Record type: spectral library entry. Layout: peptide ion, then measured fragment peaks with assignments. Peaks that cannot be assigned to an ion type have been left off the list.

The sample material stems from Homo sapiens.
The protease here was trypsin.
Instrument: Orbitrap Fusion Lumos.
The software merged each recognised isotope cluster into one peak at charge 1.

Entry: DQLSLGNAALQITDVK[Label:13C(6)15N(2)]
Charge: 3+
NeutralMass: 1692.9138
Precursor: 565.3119
peak_list:
  137.117: 0.058  # y1-18
  155.127: 0.082  # y1
  172.072: 0.077  # internal-GN
  173.128: 0.128  # internal-LS-28
  201.123: 0.129  # internal-LS
  226.082: 0.124  # b2-18
  227.066: 0.078  # b2-17
  242.150: 0.109  # internal-QL
  244.093: 0.618  # b2
  254.195: 0.286  # y2
  347.205: 0.049  # y6-18^2+
  357.177: 0.126  # b3
  369.223: 0.143  # y3
  426.197: 0.068  # b4-18
  444.208: 0.085  # b4
  470.270: 0.333  # y4
  557.294: 0.061  # b5
  583.355: 0.578  # y5
  614.315: 0.081  # b6
  693.399: 0.148  # y6-18
  694.387: 0.306  # y6-17
  711.413: 0.809  # y6
  728.357: 0.144  # b7
  782.374: 0.069  # b8-17
  824.499: 1.000  # y7
  853.404: 0.203  # b9-17
  870.433: 0.154  # b9
  895.536: 0.580  # y8
  1137.639: 0.103  # y11
Certainty: secure